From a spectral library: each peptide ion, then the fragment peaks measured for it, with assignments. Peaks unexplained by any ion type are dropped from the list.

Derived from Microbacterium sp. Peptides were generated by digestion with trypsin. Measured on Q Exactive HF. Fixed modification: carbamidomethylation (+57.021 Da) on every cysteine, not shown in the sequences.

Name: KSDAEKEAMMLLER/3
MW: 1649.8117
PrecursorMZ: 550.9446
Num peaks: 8
175.119 80 y1
274.104 21 int SDA
417.246 54 y3
530.332 99 y4
661.370 100 y5
792.414 73 y6
863.450 95 y7
992.485 68 y8
Assignment confidence: 99%

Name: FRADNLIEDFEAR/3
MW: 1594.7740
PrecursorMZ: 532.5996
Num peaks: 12
120.082 16 imm. F
175.119 14 y1
246.156 36 y2
490.245 13 b4
522.271 39 y4
604.286 68 b5
637.292 16 y5
689.374 51 a6
717.367 91 b6
748.334 9 y6-H2O
766.337 100 y6
879.425 12 y7
Assignment confidence: 99%